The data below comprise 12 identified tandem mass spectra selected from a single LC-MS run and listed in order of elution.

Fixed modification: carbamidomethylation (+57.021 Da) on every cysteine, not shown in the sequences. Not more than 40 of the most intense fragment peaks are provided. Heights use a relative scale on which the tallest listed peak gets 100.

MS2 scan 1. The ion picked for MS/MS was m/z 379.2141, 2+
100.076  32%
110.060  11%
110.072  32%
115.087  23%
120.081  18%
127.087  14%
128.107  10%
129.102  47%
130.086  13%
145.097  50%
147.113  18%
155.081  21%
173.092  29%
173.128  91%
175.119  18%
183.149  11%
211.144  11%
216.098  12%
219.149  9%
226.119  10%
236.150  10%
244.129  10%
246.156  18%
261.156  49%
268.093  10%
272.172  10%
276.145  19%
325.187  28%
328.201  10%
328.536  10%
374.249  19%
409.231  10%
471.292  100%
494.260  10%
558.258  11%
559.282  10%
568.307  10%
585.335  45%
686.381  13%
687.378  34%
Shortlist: {"ATNPLNK": "95%"}
Monoisotopic mass: 756.4130 Da
Precursor error: +0.8 ppm
Organism: Homo sapiens
Fragment assignments: 129.102 y1-H2O+, 130.086 y1-NH3+, 145.097 a2+, 147.113 y1+, 155.081 b2-H2O+, 173.092 b2+, 183.149 int PL-CO, 211.144 int PL, 216.098 int TN, 236.150 y4++, 244.129 y2-NH3+, 261.156 y2+, 325.187 int NPL, 471.292 y4+, 568.307 y5-NH3+, 585.335 y5+, 686.381 y6+

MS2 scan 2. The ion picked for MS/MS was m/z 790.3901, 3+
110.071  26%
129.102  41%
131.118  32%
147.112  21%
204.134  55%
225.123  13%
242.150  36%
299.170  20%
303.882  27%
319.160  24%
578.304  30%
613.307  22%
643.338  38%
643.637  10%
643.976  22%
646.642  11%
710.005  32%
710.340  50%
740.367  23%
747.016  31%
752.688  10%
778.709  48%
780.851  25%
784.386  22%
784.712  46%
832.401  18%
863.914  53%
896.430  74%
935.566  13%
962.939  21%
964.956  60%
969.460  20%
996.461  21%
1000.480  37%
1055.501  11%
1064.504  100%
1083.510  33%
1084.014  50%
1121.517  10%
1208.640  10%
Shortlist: {"LQGAAHGASCAHSRPPQPNIDGK": "99%"}
Monoisotopic mass: 2368.1455 Da
Precursor error: +1.3 ppm
Organism: Homo sapiens
Fragment assignments: 110.071 imm H, 129.102 y1-H2O+, 147.112 y1+, 204.134 y2+, 225.123 b2-NH3+, 242.150 b2+, 299.170 b3+, 319.160 y3+, 578.304 b6+, 643.338 y6+, 710.005 y21+++, 710.340 y21+++ isotope, 752.688 y22+++, 784.386 parent-H2O+++, 784.712 parent-NH3+++, 832.401 y15++, 863.914 b17++, 896.430 y17++, 964.956 y18++, 969.460 b19++, 1000.480 y19++, 1055.501 y21-H2O++, 1064.504 y21++, 1083.510 b21++, 1084.014 b21++ isotope, 1208.640 y11+

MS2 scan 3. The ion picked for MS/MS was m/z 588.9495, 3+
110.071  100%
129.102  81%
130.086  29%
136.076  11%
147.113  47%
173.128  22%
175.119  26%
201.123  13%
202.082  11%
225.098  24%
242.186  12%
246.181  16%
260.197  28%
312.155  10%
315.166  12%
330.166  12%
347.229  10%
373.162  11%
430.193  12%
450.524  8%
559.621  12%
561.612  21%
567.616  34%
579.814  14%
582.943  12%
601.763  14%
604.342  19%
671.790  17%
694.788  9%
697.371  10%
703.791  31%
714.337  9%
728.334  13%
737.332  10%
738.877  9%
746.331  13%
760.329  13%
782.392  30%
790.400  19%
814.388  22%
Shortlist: {"HSETFTRDNNM[+15.9949]GLVK": "90%"}
Monoisotopic mass: 1763.8261 Da
Precursor error: +0.3 ppm
Organism: Homo sapiens
Fragment assignments: 110.071 imm H, 129.102 y1-H2O+, 130.086 y1-NH3+, 147.113 y1+, 225.098 b2+, 246.181 y2+, 567.616 parent-CH4SO+++, 582.943 parent-H2O+++, 601.763 b10++, 694.788 b12-H2O++, 703.791 b12++, 760.329 b13++, 782.392 y14-CH4SO++, 814.388 y14++

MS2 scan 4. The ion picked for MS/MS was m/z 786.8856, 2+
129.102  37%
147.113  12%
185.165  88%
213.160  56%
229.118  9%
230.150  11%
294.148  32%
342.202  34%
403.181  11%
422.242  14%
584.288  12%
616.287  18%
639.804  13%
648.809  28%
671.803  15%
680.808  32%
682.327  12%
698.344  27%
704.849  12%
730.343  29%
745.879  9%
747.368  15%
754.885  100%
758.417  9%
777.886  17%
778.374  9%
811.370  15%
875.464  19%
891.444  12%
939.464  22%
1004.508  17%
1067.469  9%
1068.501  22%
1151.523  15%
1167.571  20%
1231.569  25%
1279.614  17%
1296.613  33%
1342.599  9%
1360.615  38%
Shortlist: {"IVEYEKEMEKM[+15.9949]K": "99%"}
Monoisotopic mass: 1571.7575 Da
Precursor error: -0.6 ppm
Organism: Homo sapiens
Fragment assignments: 129.102 y1-H2O+, 147.113 y1+, 185.165 a2+, 213.160 b2+, 229.118 int VE, 230.150 y2-CH4SO+, 294.148 y2+, 342.202 b3+, 422.242 y3+, 584.288 y9-CH4SO++, 616.287 y9++, 648.809 y10-CH4SO++, 671.803 y10-H2O++, 680.808 y10++, 682.327 y5+, 698.344 y11-CH4SO++, 730.343 y11++, 747.368 y6-CH4SO+, 754.885 parent-CH4SO++, 777.886 parent-H2O++, 778.374 parent-NH3++, 811.370 y6+, 875.464 y7-CH4SO+, 891.444 b7+, 939.464 y7+, 1004.508 y8-CH4SO+, 1068.501 y8+, 1151.523 b9+, 1167.571 y9-CH4SO+, 1231.569 y9+, 1279.614 b10+, 1296.613 y10-CH4SO+, 1342.599 y10-H2O+, 1360.615 y10+

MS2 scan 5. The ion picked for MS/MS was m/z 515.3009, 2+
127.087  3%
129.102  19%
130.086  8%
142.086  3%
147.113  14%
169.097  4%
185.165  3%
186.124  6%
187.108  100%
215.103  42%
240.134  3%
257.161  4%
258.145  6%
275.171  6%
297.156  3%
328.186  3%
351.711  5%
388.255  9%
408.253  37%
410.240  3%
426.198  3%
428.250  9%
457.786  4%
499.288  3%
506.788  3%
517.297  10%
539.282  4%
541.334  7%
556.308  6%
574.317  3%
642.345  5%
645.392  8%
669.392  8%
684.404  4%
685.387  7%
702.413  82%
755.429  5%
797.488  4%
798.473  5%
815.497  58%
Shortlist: {"DVIGKELQK": "99%"}
Monoisotopic mass: 1028.5866 Da
Precursor error: +0.6 ppm
Organism: Homo sapiens
Fragment assignments: 129.102 y1-H2O+, 130.086 y1-NH3+, 147.113 y1+, 186.124 int GK, 187.108 a2+, 215.103 b2+, 257.161 y2-H2O+, 258.145 y2-NH3+, 275.171 y2+, 328.186 b3+, 351.711 y6++, 388.255 y3+, 408.253 y7++, 428.250 int IGKE, 457.786 y8++, 499.288 y4-H2O+, 506.788 parent-NH3++, 517.297 y4+, 642.345 b6+, 645.392 y5+, 684.404 y6-H2O+, 685.387 y6-NH3+, 702.413 y6+, 755.429 b7+, 797.488 y7-H2O+, 798.473 y7-NH3+, 815.497 y7+

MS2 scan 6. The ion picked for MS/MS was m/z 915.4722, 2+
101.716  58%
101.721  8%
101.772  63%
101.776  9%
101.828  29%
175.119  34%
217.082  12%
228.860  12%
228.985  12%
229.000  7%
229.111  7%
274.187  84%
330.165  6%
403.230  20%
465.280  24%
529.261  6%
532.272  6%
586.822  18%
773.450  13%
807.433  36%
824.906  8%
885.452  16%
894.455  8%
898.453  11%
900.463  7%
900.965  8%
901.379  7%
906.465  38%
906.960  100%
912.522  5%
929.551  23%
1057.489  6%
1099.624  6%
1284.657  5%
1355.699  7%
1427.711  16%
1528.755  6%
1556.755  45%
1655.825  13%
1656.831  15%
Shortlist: {"SEIQAEQDRKIEEVR": "99%"}
Monoisotopic mass: 1828.9279 Da
Precursor error: +1.1 ppm
Organism: Homo sapiens
Fragment assignments: 175.119 y1+, 217.082 b2+, 274.187 y2+, 330.165 b3+, 403.230 y3+, 465.280 y7++, 529.261 b5+, 532.272 y4+, 586.822 y9++, 773.450 y6+, 807.433 y13++, 906.465 parent-H2O++, 906.960 parent-NH3++, 912.522 y7-NH3+, 929.551 y7+, 1057.489 b9+, 1284.657 y10-NH3+, 1355.699 y11-NH3+, 1427.711 b12+, 1528.755 a13+, 1556.755 b13+, 1655.825 b14+, 1656.831 b14+ isotope

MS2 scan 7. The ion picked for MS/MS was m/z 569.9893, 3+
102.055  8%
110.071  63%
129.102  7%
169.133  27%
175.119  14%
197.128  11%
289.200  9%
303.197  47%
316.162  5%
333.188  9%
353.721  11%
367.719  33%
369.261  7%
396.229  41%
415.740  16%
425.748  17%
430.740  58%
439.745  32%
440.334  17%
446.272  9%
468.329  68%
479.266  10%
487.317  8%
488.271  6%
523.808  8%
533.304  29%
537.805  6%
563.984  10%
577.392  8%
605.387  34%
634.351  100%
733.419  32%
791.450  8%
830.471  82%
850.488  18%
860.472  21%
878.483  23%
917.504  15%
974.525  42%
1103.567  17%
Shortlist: {"RLVVHEGSPVTSISAR": "99%"}
Monoisotopic mass: 1706.9428 Da
Precursor error: +1.9 ppm
Organism: Homo sapiens
Fragment assignments: 102.055 imm E, 110.071 imm H, 169.133 int PV-CO, 175.119 y1+, 197.128 int PV, 303.197 b5++, 316.162 y3-NH3+, 333.188 y3+, 367.719 b6++, 369.261 b3+, 396.229 b7++, 415.740 y8++, 430.740 b8-H2O++, 439.745 b8++, 440.334 a4+, 446.272 y4+, 468.329 b4+, 479.266 b9-H2O++, 488.271 b9++, 533.304 y5+, 537.805 b10++, 563.984 parent-H2O+++, 577.392 a5+, 605.387 b5+, 634.351 y6+, 733.419 y7+, 791.450 b7+, 830.471 y8+, 850.488 a8+, 860.472 b8-H2O+, 878.483 b8+, 917.504 y9+, 974.525 y10+, 1103.567 y11+

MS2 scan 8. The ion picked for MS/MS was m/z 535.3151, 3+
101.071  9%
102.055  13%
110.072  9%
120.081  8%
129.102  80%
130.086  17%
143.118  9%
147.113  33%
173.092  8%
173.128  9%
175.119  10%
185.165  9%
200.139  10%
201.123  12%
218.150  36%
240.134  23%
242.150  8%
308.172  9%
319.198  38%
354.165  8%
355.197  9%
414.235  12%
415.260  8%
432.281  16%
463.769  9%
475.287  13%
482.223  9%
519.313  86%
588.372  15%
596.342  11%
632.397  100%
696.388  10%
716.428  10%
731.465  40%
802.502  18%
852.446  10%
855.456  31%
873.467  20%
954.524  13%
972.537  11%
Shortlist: {"EKEKVSTAVLSITAK": "99%"}
Monoisotopic mass: 1602.9192 Da
Precursor error: +2.6 ppm
Organism: Homo sapiens
Fragment assignments: 102.055 a1+, 129.102 y1-H2O+, 130.086 y1-NH3+, 147.113 y1+, 173.092 int TA, 200.139 y2-H2O+, 201.123 y2-NH3+, 218.150 y2+, 240.134 b2-H2O+, 319.198 y3+, 432.281 y4+, 519.313 y5+, 596.342 b5-H2O+, 632.397 y6+, 731.465 y7+, 802.502 y8+, 855.456 b8-H2O+, 873.467 b8+, 954.524 b9-H2O+, 972.537 b9+

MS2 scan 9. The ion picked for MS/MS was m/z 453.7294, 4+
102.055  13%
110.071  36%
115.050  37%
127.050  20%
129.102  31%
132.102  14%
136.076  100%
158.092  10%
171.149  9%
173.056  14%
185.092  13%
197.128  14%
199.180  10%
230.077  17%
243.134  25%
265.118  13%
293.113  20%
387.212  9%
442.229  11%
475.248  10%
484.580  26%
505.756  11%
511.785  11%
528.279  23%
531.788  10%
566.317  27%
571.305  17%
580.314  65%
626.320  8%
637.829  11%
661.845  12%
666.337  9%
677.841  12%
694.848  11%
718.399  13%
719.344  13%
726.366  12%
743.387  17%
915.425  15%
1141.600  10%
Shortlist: {"GGDPSKEPERVVHYEI": "90%"}
Monoisotopic mass: 1810.8850 Da
Precursor error: +1.9 ppm
Organism: Homo sapiens
Fragment assignments: 102.055 imm E, 110.071 imm H, 115.050 b2+, 132.102 y1+, 136.076 imm Y, 173.056 int GD, 185.092 int PS, 230.077 b3+, 243.134 y2-H2O+, 265.118 int YE-CO, 293.113 int YE, 442.229 int PSKE, 528.279 y13+++, 571.305 y9++, 626.320 b12++, 694.848 b13++, 718.399 int PERVVH, 743.387 y12++, 1141.600 y9+

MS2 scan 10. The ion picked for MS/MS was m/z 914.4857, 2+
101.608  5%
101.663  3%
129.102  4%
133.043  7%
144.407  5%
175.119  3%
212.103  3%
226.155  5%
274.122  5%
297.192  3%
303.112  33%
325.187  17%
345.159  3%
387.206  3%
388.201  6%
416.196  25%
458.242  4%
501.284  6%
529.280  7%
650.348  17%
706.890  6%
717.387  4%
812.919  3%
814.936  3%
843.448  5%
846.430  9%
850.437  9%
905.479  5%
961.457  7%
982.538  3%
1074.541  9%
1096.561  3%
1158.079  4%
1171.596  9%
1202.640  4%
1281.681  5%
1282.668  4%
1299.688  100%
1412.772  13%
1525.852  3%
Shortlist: {"AACLLPKLDELRDEGK": "99%"}
Monoisotopic mass: 1826.9560 Da
Precursor error: +0.4 ppm
Organism: Homo sapiens
Fragment assignments: 129.102 y1-H2O+, 133.043 imm C(cam), 226.155 int PK, 274.122 int CL, 303.112 b3+, 345.159 int ACL, 387.206 int CLL, 388.201 a4+, 416.196 b4+, 458.242 int ACLL, 501.284 a5+, 529.280 b5+, 650.348 y11++, 706.890 y12++, 717.387 y6+, 812.919 b14++, 843.448 y14++, 846.430 y7+, 905.479 parent-H2O++, 961.457 y8+, 982.538 b9+, 1074.541 y9+, 1202.640 y10+, 1281.681 y11-H2O+, 1282.668 y11-NH3+, 1299.688 y11+, 1412.772 y12+, 1525.852 y13+

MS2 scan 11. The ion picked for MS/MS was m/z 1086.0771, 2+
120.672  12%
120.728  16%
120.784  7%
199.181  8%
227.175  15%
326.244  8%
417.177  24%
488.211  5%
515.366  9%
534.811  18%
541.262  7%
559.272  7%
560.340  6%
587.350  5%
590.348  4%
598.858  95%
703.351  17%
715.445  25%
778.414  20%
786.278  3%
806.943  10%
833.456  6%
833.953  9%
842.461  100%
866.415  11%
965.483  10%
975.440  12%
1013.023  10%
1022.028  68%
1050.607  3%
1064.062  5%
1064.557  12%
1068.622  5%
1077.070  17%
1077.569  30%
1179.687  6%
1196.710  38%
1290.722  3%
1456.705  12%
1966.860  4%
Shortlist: {"GTITDAPGFDPLRDAEVLRK": "90%"}
Monoisotopic mass: 2170.1382 Da
Precursor error: +0.7 ppm
Organism: Homo sapiens
Fragment assignments: 417.177 int PGFD, 515.366 y4+, 541.262 b6-H2O+, 559.272 b6+, 590.348 y10-NH3++, 598.858 y10++, 715.445 y6+, 806.943 y14++, 833.456 y15-H2O++, 833.953 y15-NH3++, 842.461 y15++, 975.440 b10+, 1013.023 b19++, 1077.070 parent-H2O++, 1077.569 parent-NH3++, 1179.687 y10-NH3+, 1196.710 y10+, 1456.705 b14+

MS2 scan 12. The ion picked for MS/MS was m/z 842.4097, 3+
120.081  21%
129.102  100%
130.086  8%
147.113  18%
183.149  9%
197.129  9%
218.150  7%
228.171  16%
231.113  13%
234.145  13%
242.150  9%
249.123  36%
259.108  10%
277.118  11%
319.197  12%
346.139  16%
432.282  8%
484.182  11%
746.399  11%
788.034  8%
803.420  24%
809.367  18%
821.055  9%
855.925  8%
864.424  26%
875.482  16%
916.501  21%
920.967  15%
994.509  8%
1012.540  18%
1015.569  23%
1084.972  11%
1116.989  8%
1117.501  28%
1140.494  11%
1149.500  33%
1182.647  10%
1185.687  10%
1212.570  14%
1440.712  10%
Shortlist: {"EFSSSFLSAEEEGLHSAELQLSK": "90%"}
Monoisotopic mass: 2524.1969 Da
Precursor error: +4.1 ppm
Organism: Homo sapiens
Fragment assignments: 120.081 imm F, 129.102 y1-H2O+, 130.086 y1-NH3+, 147.113 y1+, 234.145 y2+, 249.123 a2+, 259.108 b2-H2O+, 277.118 b2+, 346.139 b3-H2O+, 864.424 y16++, 875.482 y8+, 920.967 y17++, 994.509 y18++, 1012.540 y9+, 1182.647 y11+

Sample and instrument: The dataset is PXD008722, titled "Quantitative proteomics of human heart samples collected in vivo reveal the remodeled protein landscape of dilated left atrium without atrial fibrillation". Material from Homo sapiens was analysed. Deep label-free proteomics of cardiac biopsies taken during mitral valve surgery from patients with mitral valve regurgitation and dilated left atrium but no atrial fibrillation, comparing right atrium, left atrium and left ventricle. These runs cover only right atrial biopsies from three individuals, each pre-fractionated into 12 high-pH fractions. Conditions of this sample: material: right atrium biopsy; clinical group: mitral valve regurgitation; fraction: 7. The peptides result from digestion with trypsin. Spectra were acquired by HCD fragmentation; the instrument was Q Exactive.